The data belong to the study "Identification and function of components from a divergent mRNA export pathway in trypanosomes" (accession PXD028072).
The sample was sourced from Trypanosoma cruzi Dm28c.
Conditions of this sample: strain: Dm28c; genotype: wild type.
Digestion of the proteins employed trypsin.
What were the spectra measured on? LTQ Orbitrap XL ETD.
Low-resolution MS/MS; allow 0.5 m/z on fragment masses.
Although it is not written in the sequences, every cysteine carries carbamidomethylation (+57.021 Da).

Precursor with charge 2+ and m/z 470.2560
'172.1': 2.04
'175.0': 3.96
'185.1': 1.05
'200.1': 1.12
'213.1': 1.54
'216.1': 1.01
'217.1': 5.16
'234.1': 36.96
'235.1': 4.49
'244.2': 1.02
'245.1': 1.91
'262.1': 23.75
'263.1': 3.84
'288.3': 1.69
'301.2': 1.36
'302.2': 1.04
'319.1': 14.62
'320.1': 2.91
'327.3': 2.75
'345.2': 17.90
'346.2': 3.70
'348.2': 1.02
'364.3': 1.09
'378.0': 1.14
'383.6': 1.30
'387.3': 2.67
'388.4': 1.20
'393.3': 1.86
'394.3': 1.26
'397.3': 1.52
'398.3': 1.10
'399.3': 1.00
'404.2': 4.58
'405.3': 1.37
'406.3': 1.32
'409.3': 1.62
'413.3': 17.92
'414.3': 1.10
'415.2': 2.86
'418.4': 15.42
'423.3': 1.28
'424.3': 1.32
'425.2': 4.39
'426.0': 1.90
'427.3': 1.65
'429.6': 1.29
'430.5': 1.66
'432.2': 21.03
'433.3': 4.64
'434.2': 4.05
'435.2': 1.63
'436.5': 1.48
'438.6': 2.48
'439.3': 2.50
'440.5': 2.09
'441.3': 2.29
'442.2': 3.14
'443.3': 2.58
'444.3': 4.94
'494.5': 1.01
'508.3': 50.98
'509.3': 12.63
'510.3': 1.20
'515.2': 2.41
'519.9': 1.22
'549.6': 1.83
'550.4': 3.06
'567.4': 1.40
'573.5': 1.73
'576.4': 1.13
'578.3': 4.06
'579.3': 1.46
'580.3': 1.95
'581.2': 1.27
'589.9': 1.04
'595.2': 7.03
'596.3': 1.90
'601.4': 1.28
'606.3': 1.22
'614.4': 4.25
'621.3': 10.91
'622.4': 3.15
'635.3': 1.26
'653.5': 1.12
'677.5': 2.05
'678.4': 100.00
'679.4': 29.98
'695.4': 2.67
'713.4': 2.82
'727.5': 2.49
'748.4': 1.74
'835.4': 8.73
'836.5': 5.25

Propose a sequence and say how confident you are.
NFGLYGLR (confident, 99%)

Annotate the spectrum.
ion	m/z
y1	175.0
a2	234.1
b2	262.1
b3	319.1
y3-H2O	327.3
y3	345.2
a4	404.2
y7++	413.3
b4-NH3	415.2
b4	432.2
b4 isotope	433.3
y4	508.3
y4 isotope	509.3
b5-NH3	578.3
b5-NH3 isotope	579.3
b5	595.2
b5 isotope	596.3
y5	621.3
y5 isotope	622.4
y6	678.4
y6 isotope	679.4

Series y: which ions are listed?
y1, y3, y4, y5, y6 and y7.

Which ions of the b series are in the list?
b2, b3, b4 and b5.

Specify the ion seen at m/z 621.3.
mz=621.3; ion=y5; description=the last 5 residues (LYGLR), charge 1+